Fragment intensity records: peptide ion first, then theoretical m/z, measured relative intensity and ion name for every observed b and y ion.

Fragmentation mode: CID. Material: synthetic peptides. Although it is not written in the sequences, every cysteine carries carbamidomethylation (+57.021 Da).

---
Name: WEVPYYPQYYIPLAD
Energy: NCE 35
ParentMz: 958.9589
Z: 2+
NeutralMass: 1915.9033
m_z: [316.1292, 415.2187, 528.3028, 675.3137, 691.3661, 838.3770, 854.4294, 935.4298, 1063.4884, 1079.5408, 1226.5516, 1242.6041, 1389.6150, 1502.7202]
RelativeIntensity: [2, 39, 6, 8, 6, 96, 8, 3, 8, 100, 8, 10, 8, 56]
annotation: ["b2", "y4", "y5", "b5", "y6", "b6", "y7", "b7", "b8", "y9", "b9", "y10", "b10", "y12"]

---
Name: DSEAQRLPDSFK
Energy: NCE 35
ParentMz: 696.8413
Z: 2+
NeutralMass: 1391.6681
m_z: [294.1812, 332.1089, 344.1565, 353.6921, 381.2133, 400.6985, 403.1460, 431.7427, 449.2249, 495.7720, 496.2402, 506.7383, 531.2045, 550.2543, 593.2930, 595.8118, 623.7886, 639.3279, 687.3057, 706.3770, 800.3897, 862.4781, 897.4424, 990.5367, 1012.4694, 1061.5739, 1099.5015, 1190.6165, 1246.5698]
RelativeIntensity: [7, 2, 2, 1, 48, 4, 2, 2, 1, 3, 6, 4, 24, 6, 50, 7, 4, 100, 48, 6, 49, 8, 10, 10, 67, 5, 13, 1, 20]
annotation: ["y2", "b3", "b6(2+)", "y6(2+)", "y3", "b7(2+)", "b4", "y7(2+)", "b8(2+)", "y8(2+)", "y4", "b9(2+)", "b5", "b10(2+)", "y5", "y10(2+)", "b11(2+)", "y11(2+)", "b6", "y6", "b7", "y7", "b8", "y8", "b9", "y9", "b10", "y10", "b11"]

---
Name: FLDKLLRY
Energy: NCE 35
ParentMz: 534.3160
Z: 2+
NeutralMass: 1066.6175
m_z: [182.0812, 261.1598, 338.1823, 376.1867, 404.2398, 443.7791, 451.2664, 460.7818, 564.3504, 617.3657, 692.4454, 807.4723, 886.5509]
RelativeIntensity: [57, 14, 14, 14, 29, 100, 43, 71, 57, 14, 29, 86, 86]
annotation: ["y1", "b2", "y2", "b3", "y6(2+)", "b7(2+)", "y3", "y7(2+)", "y4", "b5", "y5", "y6", "b7"]

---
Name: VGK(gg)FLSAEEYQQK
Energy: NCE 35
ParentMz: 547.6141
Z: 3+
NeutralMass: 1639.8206
m_z: [275.1714, 283.6503, 330.1974, 348.1716, 373.7134, 399.2350, 403.2299, 409.2320, 412.6929, 448.2114, 473.7533, 491.7274, 538.2745, 566.2933, 619.8062, 621.8037, 659.3875, 683.8355, 695.3359, 742.8726, 746.4196, 747.8648, 771.3834, 817.4567, 824.3785, 895.4156, 946.4993, 982.4476, 1075.5419]
RelativeIntensity: [15, 5, 15, 8, 11, 17, 46, 27, 18, 45, 54, 42, 5, 100, 22, 13, 61, 26, 93, 35, 38, 32, 41, 31, 60, 13, 11, 9, 4]
annotation: ["y2", "y4(2+)", "b5(2+)", "y5(2+)", "b6(2+)", "b3", "y3", "b7(2+)", "y6(2+)", "y7(2+)", "b8(2+)", "y8(2+)", "b9(2+)", "y4", "b10(2+)", "y10(2+)", "b5", "b11(2+)", "y5", "y11(2+)", "b6", "b12(2+)", "y12(2+)", "b7", "y6", "y7", "b8", "y8", "b9"]

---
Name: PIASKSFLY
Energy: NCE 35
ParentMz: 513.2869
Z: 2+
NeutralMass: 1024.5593
m_z: [182.0812, 211.1441, 282.1812, 295.1652, 366.2080, 369.2133, 422.7500, 497.3082, 584.3402, 657.3607, 731.4086, 744.3926, 815.4298, 844.4927, 928.5139]
RelativeIntensity: [13, 23, 7, 5, 2, 3, 25, 5, 1, 4, 4, 12, 100, 22, 7]
annotation: ["y1", "b2", "b3", "y2", "b7(2+)", "b4", "b8(2+)", "b5", "b6", "y5", "b7", "y6", "y7", "b8", "y8"]

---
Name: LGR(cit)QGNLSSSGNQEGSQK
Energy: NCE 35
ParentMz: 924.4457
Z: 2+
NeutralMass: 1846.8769
m_z: [328.1979, 362.2034, 419.2249, 456.2565, 529.7649, 548.2675, 611.2889, 627.3209, 676.3260, 740.4050, 743.8477, 760.8504, 790.3690, 827.4370, 839.3930, 847.3904, 851.3930, 867.9037, 914.4690, 934.4225, 1001.5010, 1021.4545, 1058.5225, 1108.4866, 1172.5654, 1221.5706, 1300.6240, 1335.6135, 1392.6350, 1429.6666, 1486.6881, 1520.6936, 1573.7201, 1701.7787]
RelativeIntensity: [4, 3, 17, 5, 3, 15, 2, 4, 8, 8, 2, 21, 10, 6, 10, 31, 2, 6, 2, 25, 3, 56, 1, 100, 7, 34, 5, 10, 38, 12, 3, 19, 3, 3]
annotation: ["b3", "y3", "y4", "b4", "b11(2+)", "y5", "y12(2+)", "b6", "y6", "b7", "b15(2+)", "y15(2+)", "y7", "b8", "y16(2+)", "y8", "b17(2+)", "y17(2+)", "b9", "y9", "b10", "y10", "b11", "y11", "b12", "y12", "b13", "y13", "y14", "b14", "b15", "y15", "b16", "b17"]